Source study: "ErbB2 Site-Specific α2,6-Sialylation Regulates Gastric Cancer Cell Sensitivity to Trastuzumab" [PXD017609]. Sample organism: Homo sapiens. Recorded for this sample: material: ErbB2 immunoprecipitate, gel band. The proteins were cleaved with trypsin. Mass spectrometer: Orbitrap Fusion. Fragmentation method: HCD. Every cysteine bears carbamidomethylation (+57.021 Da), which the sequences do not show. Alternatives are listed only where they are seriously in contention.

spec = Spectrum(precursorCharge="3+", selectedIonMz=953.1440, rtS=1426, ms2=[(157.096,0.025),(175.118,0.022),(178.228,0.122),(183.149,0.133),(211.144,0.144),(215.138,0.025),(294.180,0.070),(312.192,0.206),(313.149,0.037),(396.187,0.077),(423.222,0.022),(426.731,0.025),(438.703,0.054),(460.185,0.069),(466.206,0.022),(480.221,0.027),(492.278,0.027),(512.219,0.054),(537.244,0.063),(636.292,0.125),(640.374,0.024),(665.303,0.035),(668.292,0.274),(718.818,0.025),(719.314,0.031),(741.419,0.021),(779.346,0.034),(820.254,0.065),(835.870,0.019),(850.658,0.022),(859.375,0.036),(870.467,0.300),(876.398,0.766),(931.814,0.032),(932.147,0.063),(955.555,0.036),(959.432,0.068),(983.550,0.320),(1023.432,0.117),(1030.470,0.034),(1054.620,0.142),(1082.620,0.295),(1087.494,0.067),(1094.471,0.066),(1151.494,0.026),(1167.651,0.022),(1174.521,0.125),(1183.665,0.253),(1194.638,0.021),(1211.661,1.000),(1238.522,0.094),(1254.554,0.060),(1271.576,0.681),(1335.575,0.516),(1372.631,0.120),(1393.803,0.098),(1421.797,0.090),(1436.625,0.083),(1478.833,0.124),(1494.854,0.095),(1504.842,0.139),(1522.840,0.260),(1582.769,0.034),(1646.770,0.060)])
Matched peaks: 175.12 y(1) | 183.15 int(PL-CO) | 211.14 int(PL) | 215.14 int(LT) | 294.18 int(PLT-H2O) | 312.19 int(PLT) | 313.15 int(PSGA) | 426.73 b(7)-H2O 2+ | 438.70 y(7) 2+ | 460.19 int(PSGAM(+15.99)) | 466.21 y(3) | 480.22 y(8)-CH4SO 2+ | 492.28 b(8) 2+ | 512.22 y(8) 2+ | 537.24 y(4) | 636.29 y(12)-CH4SO 2+ | 640.37 b(5) | 665.30 y(5) | 668.29 y(12) 2+ | 718.82 y(13) 2+ | 719.31 y(13) 2+ isotope | 741.42 b(6) | 779.35 y(6) | 859.38 y(7)-NH3 | 870.47 b(7) | 876.40 y(7) | 931.81 precursor-CH4SO 3+ | 932.15 precursor-CH4SO 3+ isotope | 955.56 a(8) | 959.43 y(8)-CH4SO | 983.55 b(8) | 1023.43 y(8) | 1030.47 y(9)-CH4SO | 1054.62 a(9) | 1082.62 b(9) | 1087.49 y(10)-CH4SO | 1094.47 y(9) | 1151.49 y(10) | 1174.52 y(11)-CH4SO | 1183.67 a(10) | 1194.64 b(10)-NH3 | 1211.66 b(10) | 1238.52 y(11) | 1271.58 y(12)-CH4SO | 1335.58 y(12) | 1372.63 y(13)-CH4SO | 1393.80 a(12) | 1421.80 b(12) | 1436.63 y(13) | 1494.85 a(13) | 1504.84 b(13)-H2O | 1522.84 b(13) | 1582.77 y(15)-CH4SO | 1646.77 y(15)
Peptide: RLLQETELVEPLTPSGAM(+15.99)PNQAQM(+31.99)R
Confidence: high
Mods: oxidation on M18 and dioxidation on M24 | Monoisotopic mass: 2856.4110 Da | Intensity explained: 93% | Cleavages seen: 18 of 24 | Taxon: Homo sapiens | Precursor neutral mass: 2856.410 Da